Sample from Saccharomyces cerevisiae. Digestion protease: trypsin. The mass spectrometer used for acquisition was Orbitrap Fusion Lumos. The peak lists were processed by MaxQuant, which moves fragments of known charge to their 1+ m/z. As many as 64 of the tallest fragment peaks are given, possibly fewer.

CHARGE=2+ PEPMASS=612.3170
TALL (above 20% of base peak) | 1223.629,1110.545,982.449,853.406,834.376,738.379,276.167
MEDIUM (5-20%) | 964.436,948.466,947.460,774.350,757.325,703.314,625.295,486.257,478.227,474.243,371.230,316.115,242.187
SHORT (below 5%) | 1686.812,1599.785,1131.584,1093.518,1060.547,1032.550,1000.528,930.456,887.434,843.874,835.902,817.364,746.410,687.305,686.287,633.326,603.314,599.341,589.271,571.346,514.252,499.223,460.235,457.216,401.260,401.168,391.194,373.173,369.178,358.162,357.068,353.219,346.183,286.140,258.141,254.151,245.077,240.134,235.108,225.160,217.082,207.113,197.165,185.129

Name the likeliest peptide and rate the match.
IKEDLFSDTR
How sure: 99%
Close rivals: nothing close

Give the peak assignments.
207.11 [int. FS-CO], 217.08 [int. DT], 225.16 [b2-NH3], 235.11 [int. FS], 242.19 [b2], 245.08 [int. ED], 276.17 [y2], 353.22 [b3-H2O], 358.16 [int. EDL], 371.23 [b3], 373.17 [int. KED], 391.19 [y3], 478.23 [y4], 486.26 [b4], 571.35 [a5], 599.34 [b5], 603.31 [precursor-H2O++], 625.30 [y5], 738.38 [y6], 746.41 [b6], 853.41 [y7], 930.46 [b8-H2O], 948.47 [b8], 964.44 [y8-H2O], 982.45 [y8], 1093.52 [y9-NH3], 1110.55 [y9], 1223.63 [precursor]